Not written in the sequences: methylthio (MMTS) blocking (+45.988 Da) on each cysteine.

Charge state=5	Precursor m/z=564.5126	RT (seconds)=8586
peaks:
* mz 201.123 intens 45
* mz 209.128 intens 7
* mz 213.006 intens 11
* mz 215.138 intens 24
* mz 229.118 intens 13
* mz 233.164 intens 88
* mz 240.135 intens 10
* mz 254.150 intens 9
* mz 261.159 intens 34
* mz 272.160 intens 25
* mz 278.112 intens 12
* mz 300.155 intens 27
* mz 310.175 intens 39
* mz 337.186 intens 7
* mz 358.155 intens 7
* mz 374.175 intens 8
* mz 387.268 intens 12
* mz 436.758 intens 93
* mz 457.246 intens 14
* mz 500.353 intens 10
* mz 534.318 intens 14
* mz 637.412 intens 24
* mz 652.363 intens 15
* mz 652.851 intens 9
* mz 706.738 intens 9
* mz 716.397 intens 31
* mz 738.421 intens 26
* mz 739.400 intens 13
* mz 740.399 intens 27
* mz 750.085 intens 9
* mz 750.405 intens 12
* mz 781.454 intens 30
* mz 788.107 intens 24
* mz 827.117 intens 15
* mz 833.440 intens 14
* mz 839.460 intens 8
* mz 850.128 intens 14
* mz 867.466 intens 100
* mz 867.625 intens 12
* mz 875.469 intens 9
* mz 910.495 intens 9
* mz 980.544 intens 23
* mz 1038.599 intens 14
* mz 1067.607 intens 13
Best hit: TGLADLMVLRPSIFHEKEPVKFYK (prob. 90%)
Elemental formula: C132H208N32O34S
From protein: Glucose-signaling factor 2 (GSF2, Q04697)
Observed mass: 2817.527 Da
Fragment matches: [(254.150, "b3-H2O"), (261.159, "y6+++"), (272.160, "b3"), (300.155, "internal LAD"), (310.175, "y2"), (457.246, "y3"), (652.851, "y10++"), (750.085, "y18+++"), (781.454, "y6"), (788.107, "b21+++"), (910.495, "y7"), (1038.599, "y8")]

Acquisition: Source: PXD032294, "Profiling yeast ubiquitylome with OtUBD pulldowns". The specimen is from Saccharomyces cerevisiae. Digestion protease: trypsin. What were the spectra measured on? Q Exactive.